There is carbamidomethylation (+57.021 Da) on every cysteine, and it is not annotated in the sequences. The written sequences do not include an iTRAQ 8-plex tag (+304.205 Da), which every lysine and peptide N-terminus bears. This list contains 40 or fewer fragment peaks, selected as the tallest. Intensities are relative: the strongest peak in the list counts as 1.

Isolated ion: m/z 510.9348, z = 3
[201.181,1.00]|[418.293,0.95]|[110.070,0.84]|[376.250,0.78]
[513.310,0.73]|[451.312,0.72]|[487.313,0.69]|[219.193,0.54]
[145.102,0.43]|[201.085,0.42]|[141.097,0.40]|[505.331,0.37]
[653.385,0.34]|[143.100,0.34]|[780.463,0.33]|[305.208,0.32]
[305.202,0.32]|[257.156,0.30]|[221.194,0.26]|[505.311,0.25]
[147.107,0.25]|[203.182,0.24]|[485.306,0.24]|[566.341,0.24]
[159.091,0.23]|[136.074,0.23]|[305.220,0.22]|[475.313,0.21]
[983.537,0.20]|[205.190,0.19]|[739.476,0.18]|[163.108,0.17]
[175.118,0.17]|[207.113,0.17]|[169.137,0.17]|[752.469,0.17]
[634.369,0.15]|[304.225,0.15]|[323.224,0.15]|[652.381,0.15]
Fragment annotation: b1 +A 376.250; b2 +H 513.310; b2²⁺ 257.156; b4 +IL 739.476; b6 +ED 983.537; y2-H2O 201.085; a2 485.306; immonium H 110.070
Suggested sequence: AHILEDETVEA (confidence 0.90)
Theoretical neutral mass: 1529.7880 Da
Matched intensity: 26%
Bonds covered: 4 of 10
Protein: Small ribosomal subunit protein uS5 (Ahy_A03g010797, A0A445DNJ4)
Taxon: Arachis hypogaea
Neutral mass: 1529.783 Da

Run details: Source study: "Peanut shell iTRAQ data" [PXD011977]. The sample was obtained from Arachis hypogaea. Cleavage enzyme: trypsin. The spectra were recorded on TripleTOF 5600.